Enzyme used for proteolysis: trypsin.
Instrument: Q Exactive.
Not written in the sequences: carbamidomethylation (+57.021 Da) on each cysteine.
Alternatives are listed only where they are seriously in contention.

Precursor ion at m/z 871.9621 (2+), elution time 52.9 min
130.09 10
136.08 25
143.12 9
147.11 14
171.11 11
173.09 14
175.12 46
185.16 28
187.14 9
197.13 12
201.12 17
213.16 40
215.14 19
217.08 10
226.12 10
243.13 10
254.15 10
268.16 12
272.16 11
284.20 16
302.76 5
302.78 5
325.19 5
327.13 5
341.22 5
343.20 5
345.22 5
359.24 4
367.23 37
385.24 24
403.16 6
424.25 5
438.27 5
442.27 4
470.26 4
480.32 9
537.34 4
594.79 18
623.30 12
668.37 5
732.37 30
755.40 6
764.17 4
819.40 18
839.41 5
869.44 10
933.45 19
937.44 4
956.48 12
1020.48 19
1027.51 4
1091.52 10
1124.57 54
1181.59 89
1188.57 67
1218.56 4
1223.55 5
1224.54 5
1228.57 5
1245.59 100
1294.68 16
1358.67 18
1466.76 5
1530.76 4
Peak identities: y(1) +R (175.12); y(3) +LA (359.24); y(6) +PEM(ox) (732.37); y(7) +S (819.40); y(8) +N (933.45); y(9) +S (1020.48); y(11) +PA (1188.57); y(11)^2 (594.79); y(12) +G (1245.59); y(12)^2 (623.30); y(13) +L (1358.67); y(15) +AT (1530.76); b(2) +IV (213.16); b(3) +A (284.20); b(4) +T (385.24); y(6)-CH4SO (668.37); y(7)-CH4SO (755.40); y(8)-CH4SO (869.44); y(9)-CH4SO (956.48); y(10)-CH4SO (1027.51); y(11)-CH4SO (1124.57); y(12)-CH4SO (1181.59); y(12)-NH3 (1228.57); y(13)-CH4SO (1294.68); y(15)-CH4SO (1466.76); b(4)-H2O (367.23); b(5)-H2O (480.32); b(6)-H2O (537.34); a(2) (185.16); internal VA-CO (143.12); internal VA (171.11); internal AT (173.09); internal TL-CO (187.14); internal TL-H2O (197.13); internal TL (215.14); internal GPA (226.12); internal VAT-H2O (254.15); internal LGP (268.16); internal VAT (272.16); internal ATLG (343.20)
Top candidate: IVATLGPASNSPEM(ox)LAR
Estimated probability: 99%
PTMs: oxidation on M14; Intensity explained: 83%; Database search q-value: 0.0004; Measured neutral mass: 1741.910 Da